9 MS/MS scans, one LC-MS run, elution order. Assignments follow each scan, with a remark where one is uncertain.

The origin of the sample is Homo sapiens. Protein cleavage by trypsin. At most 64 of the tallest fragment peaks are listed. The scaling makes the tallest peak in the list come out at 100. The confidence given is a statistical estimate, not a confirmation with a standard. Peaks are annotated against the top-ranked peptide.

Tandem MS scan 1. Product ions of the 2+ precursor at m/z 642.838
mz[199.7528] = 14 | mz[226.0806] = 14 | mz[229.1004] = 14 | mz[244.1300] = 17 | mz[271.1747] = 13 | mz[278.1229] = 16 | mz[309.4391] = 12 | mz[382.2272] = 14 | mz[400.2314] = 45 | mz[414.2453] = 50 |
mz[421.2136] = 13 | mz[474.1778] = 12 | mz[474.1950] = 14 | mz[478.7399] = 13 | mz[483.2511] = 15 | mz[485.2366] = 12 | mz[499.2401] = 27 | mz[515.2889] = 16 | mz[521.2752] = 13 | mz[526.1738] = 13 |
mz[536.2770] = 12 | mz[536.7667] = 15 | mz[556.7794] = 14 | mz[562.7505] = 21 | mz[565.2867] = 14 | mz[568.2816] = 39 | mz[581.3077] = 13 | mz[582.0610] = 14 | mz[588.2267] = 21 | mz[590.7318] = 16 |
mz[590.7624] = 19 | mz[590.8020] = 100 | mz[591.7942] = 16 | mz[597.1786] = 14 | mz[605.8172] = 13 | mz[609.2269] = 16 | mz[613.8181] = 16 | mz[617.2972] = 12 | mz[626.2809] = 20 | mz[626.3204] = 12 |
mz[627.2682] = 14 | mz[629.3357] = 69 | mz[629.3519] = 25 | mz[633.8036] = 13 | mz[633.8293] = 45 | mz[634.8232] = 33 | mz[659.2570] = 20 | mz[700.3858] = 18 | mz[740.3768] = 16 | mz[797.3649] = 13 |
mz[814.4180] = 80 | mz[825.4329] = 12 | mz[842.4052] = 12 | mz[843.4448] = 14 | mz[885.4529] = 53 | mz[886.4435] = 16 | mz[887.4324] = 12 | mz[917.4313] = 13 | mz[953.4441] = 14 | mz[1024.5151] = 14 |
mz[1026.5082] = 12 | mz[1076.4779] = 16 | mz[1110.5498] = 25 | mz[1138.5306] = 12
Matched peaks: 244.1300 b2, 271.1747 y2-NH3, 382.2272 b3-H2O, 400.2314 b3, 485.2366 internal NEQL, 499.2401 b8++, 521.2752 y8++, 626.3204 b5, 633.8293 precursor-H2O++, 740.3768 b6, 885.4529 y7, 1024.5151 y8-NH3, 1110.5498 b9
Assignment: (+57.02)-VSRPENEQLR
Confidence in the match: fair, 65%
Other contenders: another sequence or form [speculative, 35%]

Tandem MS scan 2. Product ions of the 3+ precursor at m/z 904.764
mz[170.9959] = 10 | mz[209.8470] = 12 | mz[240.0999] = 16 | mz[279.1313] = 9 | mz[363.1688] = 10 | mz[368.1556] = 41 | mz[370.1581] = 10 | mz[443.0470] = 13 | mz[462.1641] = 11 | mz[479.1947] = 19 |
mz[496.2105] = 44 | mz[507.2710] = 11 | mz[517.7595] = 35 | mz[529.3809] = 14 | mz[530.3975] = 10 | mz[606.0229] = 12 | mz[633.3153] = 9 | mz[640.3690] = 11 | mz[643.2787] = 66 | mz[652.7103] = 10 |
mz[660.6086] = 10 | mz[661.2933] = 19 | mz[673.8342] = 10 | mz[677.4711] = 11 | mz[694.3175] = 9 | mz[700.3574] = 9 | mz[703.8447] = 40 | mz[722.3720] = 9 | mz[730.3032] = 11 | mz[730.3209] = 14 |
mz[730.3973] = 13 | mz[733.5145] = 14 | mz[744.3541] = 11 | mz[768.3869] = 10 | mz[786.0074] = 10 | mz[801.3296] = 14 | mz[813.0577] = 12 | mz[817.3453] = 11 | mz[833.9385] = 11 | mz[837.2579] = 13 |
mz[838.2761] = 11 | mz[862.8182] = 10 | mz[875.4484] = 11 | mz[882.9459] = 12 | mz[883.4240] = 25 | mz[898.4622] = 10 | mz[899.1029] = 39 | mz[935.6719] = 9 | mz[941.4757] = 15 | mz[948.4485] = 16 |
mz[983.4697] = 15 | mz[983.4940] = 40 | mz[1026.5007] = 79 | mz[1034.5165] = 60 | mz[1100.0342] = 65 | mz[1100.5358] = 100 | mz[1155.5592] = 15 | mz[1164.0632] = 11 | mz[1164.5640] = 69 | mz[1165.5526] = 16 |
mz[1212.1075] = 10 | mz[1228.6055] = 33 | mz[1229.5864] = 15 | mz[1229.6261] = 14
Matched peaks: 240.0999 b2-H2O, 363.1688 internal QFS, 368.1556 b3-H2O, 496.2105 b4-H2O, 517.7595 y10++, 643.2787 b5-H2O, 661.2933 b5, 703.8447 y13++, 722.3720 y6, 730.3209 b6-H2O, 817.3453 b7-H2O, 948.4485 b8, 1026.5007 y19++, 1034.5165 y10, 1100.0342 y20++, 1100.5358 y20++ M+1, 1155.5592 y21-NH3++, 1164.0632 y21++, 1164.5640 y11-NH3
Assignment: Q(+0.98)QQQFSSLDDKPQFPGASAEFIDK
Confidence in the match: good, 85%
Other contenders: another sequence or form [speculative, 15%]
Taxon: Homo sapiens

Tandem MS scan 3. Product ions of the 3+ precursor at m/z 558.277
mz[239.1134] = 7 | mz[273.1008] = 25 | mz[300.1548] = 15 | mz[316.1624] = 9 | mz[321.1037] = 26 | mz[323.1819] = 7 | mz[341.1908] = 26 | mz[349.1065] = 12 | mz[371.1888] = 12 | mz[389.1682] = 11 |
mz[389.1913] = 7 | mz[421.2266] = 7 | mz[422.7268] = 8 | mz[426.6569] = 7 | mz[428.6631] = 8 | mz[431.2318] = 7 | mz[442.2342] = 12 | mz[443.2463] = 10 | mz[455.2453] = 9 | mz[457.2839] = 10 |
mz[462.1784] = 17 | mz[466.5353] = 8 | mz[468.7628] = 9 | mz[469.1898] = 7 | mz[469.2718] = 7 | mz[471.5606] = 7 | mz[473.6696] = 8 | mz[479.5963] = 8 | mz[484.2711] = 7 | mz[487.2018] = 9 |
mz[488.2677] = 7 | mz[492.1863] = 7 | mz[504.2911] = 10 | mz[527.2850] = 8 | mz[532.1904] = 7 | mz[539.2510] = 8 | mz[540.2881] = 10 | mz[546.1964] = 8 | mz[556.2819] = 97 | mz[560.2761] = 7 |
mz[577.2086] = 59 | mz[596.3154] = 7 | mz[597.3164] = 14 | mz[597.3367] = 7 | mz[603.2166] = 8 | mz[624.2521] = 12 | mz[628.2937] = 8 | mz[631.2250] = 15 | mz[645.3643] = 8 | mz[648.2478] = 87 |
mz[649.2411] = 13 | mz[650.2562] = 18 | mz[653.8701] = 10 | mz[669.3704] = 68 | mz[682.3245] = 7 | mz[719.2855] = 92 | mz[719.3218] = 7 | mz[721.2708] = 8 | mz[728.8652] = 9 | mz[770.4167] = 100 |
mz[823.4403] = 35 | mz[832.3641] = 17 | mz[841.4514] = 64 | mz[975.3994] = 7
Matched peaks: 239.1134 internal TH, 300.1548 internal LDA, 321.1037 a2, 323.1819 y3-H2O, 341.1908 y3, 349.1065 b2, 371.1888 internal LDAA, 421.2266 y8++, 442.2342 y4, 462.1784 b3, 468.7628 y9-H2O++, 504.2911 y10-H2O++, 539.2510 y5-NH3, 540.2881 y11-NH3++, 556.2819 y5, 577.2086 b4, 597.3164 y12-H2O++, 648.2478 b5, 653.8701 y13-H2O++, 669.3704 y6, 719.2855 b6, 770.4167 y7, 823.4403 y8-H2O, 832.3641 b7, 841.4514 y8
Assignment: (+57.02)-C(+57.02)MLDAALATLNTHGK
Confidence in the match: fair, 75%
Other contenders: another sequence or form [speculative, 25%]

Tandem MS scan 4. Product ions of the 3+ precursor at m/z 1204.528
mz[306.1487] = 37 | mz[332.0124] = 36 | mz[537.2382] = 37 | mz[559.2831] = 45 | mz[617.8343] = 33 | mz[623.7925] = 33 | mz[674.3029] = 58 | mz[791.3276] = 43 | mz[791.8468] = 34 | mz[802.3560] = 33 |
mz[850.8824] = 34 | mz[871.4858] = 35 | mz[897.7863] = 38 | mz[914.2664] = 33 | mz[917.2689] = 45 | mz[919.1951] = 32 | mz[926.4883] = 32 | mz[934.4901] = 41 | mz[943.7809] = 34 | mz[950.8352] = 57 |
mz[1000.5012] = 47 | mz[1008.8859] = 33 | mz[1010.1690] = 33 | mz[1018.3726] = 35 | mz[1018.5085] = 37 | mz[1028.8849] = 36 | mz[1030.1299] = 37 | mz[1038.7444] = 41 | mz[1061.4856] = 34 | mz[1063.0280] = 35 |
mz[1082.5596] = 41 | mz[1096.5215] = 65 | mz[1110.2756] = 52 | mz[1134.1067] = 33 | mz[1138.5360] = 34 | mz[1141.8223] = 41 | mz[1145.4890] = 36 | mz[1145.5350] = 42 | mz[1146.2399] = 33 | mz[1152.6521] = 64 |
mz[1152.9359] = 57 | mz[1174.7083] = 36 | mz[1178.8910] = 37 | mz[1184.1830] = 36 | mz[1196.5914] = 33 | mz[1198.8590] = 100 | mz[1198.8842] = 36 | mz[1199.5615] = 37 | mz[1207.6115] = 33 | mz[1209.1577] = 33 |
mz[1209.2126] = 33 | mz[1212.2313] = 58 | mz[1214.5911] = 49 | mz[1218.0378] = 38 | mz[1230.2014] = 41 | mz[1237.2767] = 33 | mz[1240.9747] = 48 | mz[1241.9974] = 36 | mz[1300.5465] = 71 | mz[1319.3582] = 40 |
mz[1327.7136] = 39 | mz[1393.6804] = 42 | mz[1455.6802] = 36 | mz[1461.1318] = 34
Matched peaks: none made
Assignment: not identified

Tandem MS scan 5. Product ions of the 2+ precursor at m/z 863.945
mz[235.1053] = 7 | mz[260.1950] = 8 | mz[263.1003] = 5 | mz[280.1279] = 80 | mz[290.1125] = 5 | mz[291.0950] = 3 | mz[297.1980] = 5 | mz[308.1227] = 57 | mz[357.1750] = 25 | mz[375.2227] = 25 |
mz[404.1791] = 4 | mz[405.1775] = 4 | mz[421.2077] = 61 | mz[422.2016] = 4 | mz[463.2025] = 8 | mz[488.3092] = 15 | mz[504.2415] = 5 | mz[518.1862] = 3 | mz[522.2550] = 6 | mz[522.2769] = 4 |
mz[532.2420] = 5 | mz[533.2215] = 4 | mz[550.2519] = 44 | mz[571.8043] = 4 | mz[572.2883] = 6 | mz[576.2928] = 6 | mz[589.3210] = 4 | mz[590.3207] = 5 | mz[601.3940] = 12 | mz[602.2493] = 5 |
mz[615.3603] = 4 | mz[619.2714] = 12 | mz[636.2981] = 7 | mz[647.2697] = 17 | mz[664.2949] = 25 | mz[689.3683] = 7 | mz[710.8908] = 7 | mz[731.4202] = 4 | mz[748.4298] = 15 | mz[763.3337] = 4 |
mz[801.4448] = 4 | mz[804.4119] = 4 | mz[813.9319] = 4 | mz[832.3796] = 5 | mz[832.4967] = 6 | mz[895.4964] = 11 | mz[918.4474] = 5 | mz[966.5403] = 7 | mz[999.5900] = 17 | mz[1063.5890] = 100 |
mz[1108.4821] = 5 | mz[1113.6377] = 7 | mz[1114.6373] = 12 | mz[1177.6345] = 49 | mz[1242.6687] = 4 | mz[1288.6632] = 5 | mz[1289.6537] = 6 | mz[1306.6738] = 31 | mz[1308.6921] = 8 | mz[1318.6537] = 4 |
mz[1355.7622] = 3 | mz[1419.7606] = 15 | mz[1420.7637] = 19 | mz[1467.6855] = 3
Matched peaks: 260.1950 y2, 280.1279 a2, 290.1125 b2-H2O, 308.1227 b2, 357.1750 internal LEN, 375.2227 y3, 421.2077 b3, 463.2025 internal PAFM(+15.99), 488.3092 y4, 522.2550 a4, 532.2420 b4-H2O, 550.2519 b4, 589.3210 y10++, 601.3940 y5, 636.2981 a5, 647.2697 b5-NH3, 664.2949 b5, 689.3683 internal PAFM(+15.99)LL, 748.4298 y6, 832.3796 b7, 895.4964 y7, 966.5403 y8, 999.5900 y9-CH4SO, 1063.5890 y9, 1108.4821 b9-H2O, 1113.6377 y10-CH4SO, 1177.6345 y10, 1242.6687 y11-CH4SO, 1288.6632 y11-H2O, 1289.6537 y11-NH3, 1306.6738 y11, 1355.7622 y12-CH4SO, 1419.7606 y12, 1420.7637 y12 M+1, 1467.6855 b12
Assignment: (+57.02)-SYLENPAFM(+15.99)LLDLK
Confidence in the match: fair, 70%
Other contenders: another sequence or form [speculative, 30%]

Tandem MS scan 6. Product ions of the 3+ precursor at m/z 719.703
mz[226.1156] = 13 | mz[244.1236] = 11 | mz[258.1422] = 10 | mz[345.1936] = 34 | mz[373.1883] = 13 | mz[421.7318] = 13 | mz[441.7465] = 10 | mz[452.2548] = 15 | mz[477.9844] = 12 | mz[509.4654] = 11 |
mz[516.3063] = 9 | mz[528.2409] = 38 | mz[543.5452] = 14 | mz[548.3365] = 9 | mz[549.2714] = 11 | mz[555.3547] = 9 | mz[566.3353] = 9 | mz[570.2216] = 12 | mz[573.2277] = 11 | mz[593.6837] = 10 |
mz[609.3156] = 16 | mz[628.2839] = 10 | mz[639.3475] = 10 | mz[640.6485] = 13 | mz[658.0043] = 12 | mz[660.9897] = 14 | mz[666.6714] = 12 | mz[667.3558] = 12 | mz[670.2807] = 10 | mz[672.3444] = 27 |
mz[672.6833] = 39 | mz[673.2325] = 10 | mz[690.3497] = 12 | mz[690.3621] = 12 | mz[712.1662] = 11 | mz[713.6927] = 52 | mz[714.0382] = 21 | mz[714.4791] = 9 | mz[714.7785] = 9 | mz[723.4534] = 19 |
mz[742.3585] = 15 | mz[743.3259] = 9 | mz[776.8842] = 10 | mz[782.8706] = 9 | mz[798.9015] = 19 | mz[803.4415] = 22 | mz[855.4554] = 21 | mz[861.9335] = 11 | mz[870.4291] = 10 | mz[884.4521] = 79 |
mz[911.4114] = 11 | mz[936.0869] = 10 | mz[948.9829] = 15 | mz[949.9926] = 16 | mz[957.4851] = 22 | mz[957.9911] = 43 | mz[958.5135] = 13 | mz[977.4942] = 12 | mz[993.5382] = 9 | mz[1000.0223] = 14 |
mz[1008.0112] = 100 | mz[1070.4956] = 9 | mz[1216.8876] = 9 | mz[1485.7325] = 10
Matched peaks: 226.1156 b3-H2O, 373.1883 b4-H2O, 452.2548 y4, 672.3444 y18+++, 672.6833 y18+++ M+1, 713.6927 precursor-H2O+++, 742.3585 y13++, 798.9015 y14++, 803.4415 y7, 855.4554 y15++, 948.9829 y17-NH3++, 957.4851 y17++, 957.9911 y17++ M+1, 977.4942 b18++, 1008.0112 y18++
Assignment: AATFGLILDDVSLTHLTFGK, carrying a calcium ion in place of two protons (+37.947 Da) at an undetermined site
Confidence in the match: tentative, 40%
Other contenders: another sequence or form [tentative, 60%]

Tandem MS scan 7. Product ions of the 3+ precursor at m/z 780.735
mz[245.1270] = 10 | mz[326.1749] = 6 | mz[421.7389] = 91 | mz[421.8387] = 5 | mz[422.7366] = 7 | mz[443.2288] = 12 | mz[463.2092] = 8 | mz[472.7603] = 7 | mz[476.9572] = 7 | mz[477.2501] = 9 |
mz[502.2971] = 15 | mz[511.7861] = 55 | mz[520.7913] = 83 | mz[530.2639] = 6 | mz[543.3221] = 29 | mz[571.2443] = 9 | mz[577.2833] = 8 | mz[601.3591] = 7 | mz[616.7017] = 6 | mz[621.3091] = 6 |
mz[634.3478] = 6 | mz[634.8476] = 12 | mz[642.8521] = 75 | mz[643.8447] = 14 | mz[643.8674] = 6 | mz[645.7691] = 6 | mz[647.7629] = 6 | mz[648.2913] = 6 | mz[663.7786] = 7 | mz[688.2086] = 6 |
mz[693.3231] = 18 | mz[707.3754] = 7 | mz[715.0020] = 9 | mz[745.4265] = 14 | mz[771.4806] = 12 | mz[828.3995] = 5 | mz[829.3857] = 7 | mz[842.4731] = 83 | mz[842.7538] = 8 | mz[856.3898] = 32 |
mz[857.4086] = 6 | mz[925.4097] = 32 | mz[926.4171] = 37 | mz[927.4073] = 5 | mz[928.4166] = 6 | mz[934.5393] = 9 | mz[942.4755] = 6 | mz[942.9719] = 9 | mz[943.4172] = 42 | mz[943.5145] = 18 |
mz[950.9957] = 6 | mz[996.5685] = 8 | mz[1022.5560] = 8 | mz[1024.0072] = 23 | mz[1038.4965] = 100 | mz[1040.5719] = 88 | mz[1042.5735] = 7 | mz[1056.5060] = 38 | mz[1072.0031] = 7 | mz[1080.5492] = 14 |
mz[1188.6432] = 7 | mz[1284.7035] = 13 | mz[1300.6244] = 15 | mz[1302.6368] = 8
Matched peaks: 245.1270 internal PF, 421.7389 y8++, 443.2288 internal PFPT, 511.7861 y10-H2O++, 520.7913 y10++, 530.2639 b4, 543.3221 y5, 634.3478 y12-NH3++, 642.8521 y12++, 693.3231 b5, 745.4265 y7, 842.4731 y8, 856.3898 b6, 925.4097 b7-H2O, 926.4171 b7-H2O M+1, 943.4172 b7, 943.5145 y9, 1022.5560 y10-H2O, 1038.4965 b8-H2O, 1040.5719 y10, 1056.5060 b8, 1284.7035 y12, 1300.6244 b10
Assignment: (+57.02)-FPLDYYSIPFPTPTTPLTGR
Confidence in the match: tentative, 45%
Other contenders: FPLD(+57.02)YYSIPFPTPTTPLTGR [speculative, 25%]; another sequence or form [speculative, 30%]
The site of the modification is ambiguous.

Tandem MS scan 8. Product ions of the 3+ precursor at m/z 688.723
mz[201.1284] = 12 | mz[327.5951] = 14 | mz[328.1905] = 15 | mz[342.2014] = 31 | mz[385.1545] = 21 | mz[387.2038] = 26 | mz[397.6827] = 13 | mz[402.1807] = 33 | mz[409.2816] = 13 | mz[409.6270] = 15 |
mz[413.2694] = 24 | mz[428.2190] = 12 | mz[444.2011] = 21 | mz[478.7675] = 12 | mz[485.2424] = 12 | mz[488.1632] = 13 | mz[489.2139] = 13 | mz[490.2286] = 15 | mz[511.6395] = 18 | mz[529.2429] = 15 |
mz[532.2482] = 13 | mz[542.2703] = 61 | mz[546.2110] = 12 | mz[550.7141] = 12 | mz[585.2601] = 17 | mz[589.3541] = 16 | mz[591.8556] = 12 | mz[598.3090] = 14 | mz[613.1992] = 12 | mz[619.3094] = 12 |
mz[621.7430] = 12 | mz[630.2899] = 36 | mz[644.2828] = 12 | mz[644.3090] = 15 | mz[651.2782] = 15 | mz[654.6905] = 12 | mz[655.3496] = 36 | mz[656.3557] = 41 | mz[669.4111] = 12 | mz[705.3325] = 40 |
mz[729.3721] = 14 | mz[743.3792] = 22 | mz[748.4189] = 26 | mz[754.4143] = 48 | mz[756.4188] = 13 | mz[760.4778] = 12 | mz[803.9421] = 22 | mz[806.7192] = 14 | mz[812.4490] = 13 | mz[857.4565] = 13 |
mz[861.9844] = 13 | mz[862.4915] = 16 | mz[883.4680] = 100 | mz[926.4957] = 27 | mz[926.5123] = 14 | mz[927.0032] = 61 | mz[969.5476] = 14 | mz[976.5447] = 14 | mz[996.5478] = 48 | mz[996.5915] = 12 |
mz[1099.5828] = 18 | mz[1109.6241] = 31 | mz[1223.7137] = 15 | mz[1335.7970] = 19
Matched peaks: 342.2014 b3, 387.2038 internal C(+57.02)LL, 402.1807 internal QC(+57.02)L, 428.2190 y3, 485.2424 y4, 542.2703 y5, 655.3496 y6, 729.3721 b6, 748.4189 y13++, 754.4143 y7, 803.9421 y14-NH3++, 812.4490 y14++, 861.9844 y15++, 862.4915 y15++ M+1, 883.4680 y8, 926.4957 y16++, 996.5478 y9, 1109.6241 y10, 1335.7970 y12
Assignment: LVEVQC(+57.02)LLLLEVLGGSH(+57.02)K
Confidence in the match: fair, 70%
Other contenders: another sequence or form [speculative, 30%]

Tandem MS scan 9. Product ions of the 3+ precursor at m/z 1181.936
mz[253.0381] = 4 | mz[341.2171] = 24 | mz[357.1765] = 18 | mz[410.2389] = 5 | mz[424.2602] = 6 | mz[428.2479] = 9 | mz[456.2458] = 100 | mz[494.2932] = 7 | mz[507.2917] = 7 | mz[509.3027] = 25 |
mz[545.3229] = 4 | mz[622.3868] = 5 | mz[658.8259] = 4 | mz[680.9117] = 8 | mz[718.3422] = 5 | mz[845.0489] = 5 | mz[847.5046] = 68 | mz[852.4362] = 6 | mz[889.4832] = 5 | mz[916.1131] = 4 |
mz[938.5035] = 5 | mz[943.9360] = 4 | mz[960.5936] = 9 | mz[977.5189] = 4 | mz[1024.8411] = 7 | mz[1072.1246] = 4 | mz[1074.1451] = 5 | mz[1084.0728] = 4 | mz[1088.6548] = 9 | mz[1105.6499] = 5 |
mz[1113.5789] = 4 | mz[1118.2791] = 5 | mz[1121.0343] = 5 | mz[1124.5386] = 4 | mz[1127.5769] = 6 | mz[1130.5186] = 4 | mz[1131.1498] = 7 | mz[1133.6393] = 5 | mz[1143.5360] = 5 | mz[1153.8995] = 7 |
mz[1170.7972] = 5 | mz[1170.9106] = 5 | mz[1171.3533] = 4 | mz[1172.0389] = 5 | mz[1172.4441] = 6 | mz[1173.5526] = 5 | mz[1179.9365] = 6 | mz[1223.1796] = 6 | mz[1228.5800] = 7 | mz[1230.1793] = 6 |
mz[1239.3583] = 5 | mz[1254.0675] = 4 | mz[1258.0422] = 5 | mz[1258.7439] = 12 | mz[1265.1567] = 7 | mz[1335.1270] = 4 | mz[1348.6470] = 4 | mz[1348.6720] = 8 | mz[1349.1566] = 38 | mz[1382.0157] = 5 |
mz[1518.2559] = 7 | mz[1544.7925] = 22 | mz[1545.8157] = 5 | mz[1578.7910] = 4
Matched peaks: 341.2171 y3, 357.1765 b4, 410.2389 internal QLPA, 424.2602 y8++, 428.2479 a5, 456.2458 b5, 507.2917 internal PQLPA, 509.3027 y5, 622.3868 y6, 847.5046 y8, 852.4362 b9, 960.5936 y9, 1088.6548 y10, 1143.5360 b11, 1258.7439 y12
Assignment: AGEVVPPAMYQFSQYVC(+57.02)QQTGLQIPQLPAPPK via the M+1 peak
Confidence in the match: speculative, 35%
Other contenders: AGEVVPPAMYQFSQYVC(+57.02)Q(+0.98)QTGLQIPQLPAPPK [speculative, 25%]; AGEVVPPAMYQFSQYVC(+57.02)QQ(+0.98)TGLQIPQLPAPPK [speculative, 20%]; AGEVVPPAMYQFSQ(+0.98)YVC(+57.02)QQTGLQIPQLPAPPK [speculative, 5%]
Taxon: Homo sapiens